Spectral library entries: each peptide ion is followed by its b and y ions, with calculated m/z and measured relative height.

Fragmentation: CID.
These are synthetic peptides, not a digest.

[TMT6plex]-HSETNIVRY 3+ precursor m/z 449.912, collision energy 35
798.394;11.9 "b5", 765.425;28.8 "y6", 684.351;10.2 "b4", 664.378;42.4 "y5", 583.304;32.2 "b3", 550.335;52.5 "y4", 505.777;1.7 "b7++", 456.243;52.5 "b6++"
454.261;6.8 "b2", 437.251;100.0 "y3", 399.701;98.3 "b5++", 383.216;15.3 "y6++", 367.229;42.4 "b1", 342.679;42.4 "b4++", 338.182;18.6 "y2", 292.156;54.2 "b3++"
275.671;3.4 "y4++", 227.634;11.9 "b2++", 219.129;6.8 "y3++", 184.118;5.1 "b1++", 182.081;3.4 "y1"

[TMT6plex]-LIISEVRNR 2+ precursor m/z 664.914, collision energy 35
1154.709;10.0 "b8", 1040.667;3.0 "b7", 986.574;4.0 "y8", 884.565;2.0 "b6", 873.490;12.0 "y7", 785.497;15.0 "b5", 760.406;3.0 "y6", 577.858;5.0 "b8++"
569.422;10.0 "b3", 544.331;10.0 "y4", 520.837;40.0 "b7++", 456.338;9.0 "b2", 445.263;100.0 "y3", 437.249;4.0 "y7++", 343.254;6.0 "b1", 289.162;2.0 "y2"

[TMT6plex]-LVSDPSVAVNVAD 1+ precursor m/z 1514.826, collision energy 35
1381.789;31.0 "b12", 1310.752;43.0 "b11", 1211.683;29.0 "b10", 1097.640;30.0 "b9", 998.572;28.0 "b8", 927.535;22.0 "b7", 871.452;9.0 "y9", 828.466;8.0 "b6"
644.382;100.0 "b4", 529.355;4.0 "b3", 442.323;3.0 "b2"

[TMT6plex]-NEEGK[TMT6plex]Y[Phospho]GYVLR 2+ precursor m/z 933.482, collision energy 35
1691.845;34.0 "b10", 1578.760;15.0 "b9", 1522.750;4.0 "y10", 1479.692;10.0 "b8", 1393.708;9.0 "y9", 1316.629;2.0 "b7", 1264.665;100.0 "y8", 1259.607;6.0 "b6"
1207.644;6.0 "y7", 1016.578;14.0 "b5", 850.386;14.0 "y6", 846.426;51.0 "b10++", 789.884;19.0 "b9++", 761.879;3.0 "y10++", 740.350;15.0 "b8++", 697.358;2.0 "y9++"
659.320;6.0 "b4", 658.818;8.0 "b7++", 632.836;13.0 "y8++", 630.307;5.0 "b6++", 607.356;13.0 "y5", 604.326;1.0 "y7++", 602.298;79.0 "b3", 550.335;4.0 "y4"
508.792;1.0 "b5++", 473.256;59.0 "b2", 387.271;5.0 "y3", 344.213;22.0 "b1", 288.203;5.0 "y2"

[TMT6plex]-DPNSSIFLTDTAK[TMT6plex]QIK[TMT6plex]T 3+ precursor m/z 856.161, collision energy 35
1576.967;1.0 "y10", 1491.753;2.0 "b12", 1463.883;6.0 "y9", 1420.716;1.0 "b11", 1362.836;5.0 "y8", 1319.668;26.0 "b10", 1247.809;5.0 "y7", 1204.641;56.0 "b9"
1146.761;12.0 "y6", 1111.643;100.0 "y16++", 1103.593;15.0 "b8", 1075.724;11.0 "y5", 1063.117;5.0 "y15++", 1045.580;18.0 "b15++", 1006.096;11.0 "y14++", 990.509;15.0 "b7"
989.038;31.0 "b14++", 962.580;9.0 "y13++", 925.009;18.0 "b13++", 919.064;4.0 "y12++", 862.522;6.0 "y11++", 843.441;9.0 "b6", 788.987;17.0 "y10++", 732.445;11.0 "y9++"
730.357;19.0 "b5", 718.466;14.0 "y4", 681.922;16.0 "y8++", 643.325;5.0 "b4", 624.408;84.0 "y7++", 590.407;9.0 "y3", 573.884;10.0 "y6++", 556.293;5.0 "b3"
538.366;5.0 "y5++", 477.323;13.0 "y2", 442.250;2.0 "b2", 345.197;27.0 "b1"

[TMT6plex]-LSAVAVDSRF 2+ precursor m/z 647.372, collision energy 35
972.556;2.0 "b8", 951.489;12.0 "y9", 885.524;100.0 "b7", 864.457;3.0 "y8", 793.420;3.0 "y7", 770.497;8.0 "b6", 694.352;3.0 "y6", 671.429;11.0 "b5"
623.315;4.0 "y5", 600.392;12.0 "b4", 564.832;19.0 "b9++", 524.246;2.0 "y4", 501.323;6.0 "b3", 430.286;3.0 "b2", 409.219;92.0 "y3", 343.254;6.0 "b1"

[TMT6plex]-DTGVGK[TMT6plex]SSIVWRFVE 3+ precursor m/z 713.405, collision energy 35
1536.874;1.2 "y11", 1122.594;13.4 "y9", 1035.562;8.5 "y8", 996.078;3.7 "b14++", 948.530;7.3 "y7", 946.543;12.2 "b13++", 897.509;100.0 "y14++", 873.009;4.9 "b12++"
846.985;14.6 "y13++", 835.446;14.6 "y6", 818.475;9.8 "y12++", 794.959;19.5 "b11++", 768.940;23.2 "y11++", 740.430;4.9 "y10++", 736.378;13.4 "y5", 701.919;45.1 "b10++"
659.356;8.5 "b5", 652.385;40.2 "b9++", 602.335;12.2 "b4", 595.843;24.4 "b8++", 561.801;2.4 "y9++", 552.327;11.0 "b7++", 550.298;6.1 "y4", 508.811;19.5 "b6++"
503.266;8.5 "b3", 474.769;2.4 "y7++", 446.245;4.9 "b2", 418.227;2.4 "y6++", 345.197;20.7 "b1", 247.129;1.2 "y2"